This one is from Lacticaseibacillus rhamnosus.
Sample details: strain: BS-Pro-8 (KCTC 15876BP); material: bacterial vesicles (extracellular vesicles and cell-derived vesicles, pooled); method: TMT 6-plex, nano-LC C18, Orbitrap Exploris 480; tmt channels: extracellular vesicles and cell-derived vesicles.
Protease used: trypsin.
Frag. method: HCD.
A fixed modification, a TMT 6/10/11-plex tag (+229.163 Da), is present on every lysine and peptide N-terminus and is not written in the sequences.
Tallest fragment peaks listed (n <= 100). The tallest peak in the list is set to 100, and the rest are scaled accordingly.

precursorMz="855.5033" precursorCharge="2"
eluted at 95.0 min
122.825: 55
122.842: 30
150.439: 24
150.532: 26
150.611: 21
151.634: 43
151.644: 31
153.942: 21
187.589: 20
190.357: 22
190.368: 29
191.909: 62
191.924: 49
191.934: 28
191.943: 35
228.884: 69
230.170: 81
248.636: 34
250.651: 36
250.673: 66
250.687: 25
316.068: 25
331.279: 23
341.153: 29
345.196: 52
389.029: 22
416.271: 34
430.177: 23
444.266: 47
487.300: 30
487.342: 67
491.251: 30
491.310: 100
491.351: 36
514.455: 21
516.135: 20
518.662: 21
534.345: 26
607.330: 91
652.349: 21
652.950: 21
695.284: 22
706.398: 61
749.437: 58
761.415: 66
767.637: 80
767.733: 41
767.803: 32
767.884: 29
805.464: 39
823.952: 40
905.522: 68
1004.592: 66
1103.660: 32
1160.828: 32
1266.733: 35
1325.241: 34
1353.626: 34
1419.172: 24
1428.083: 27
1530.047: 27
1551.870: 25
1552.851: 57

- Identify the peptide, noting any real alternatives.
  DVYVVGVTNTGK
Reliability: highly likely

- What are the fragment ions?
  b3 (607.330) | tag ion (230.170) | y7 (905.522) | y8 (1004.592) | b4 (706.398) | y5 (749.437) | b1 (345.196) | b2 (444.266) | b5 (805.464) | y10 (1266.733) | a2 (416.271) | y9 (1103.660) | y3 (534.345)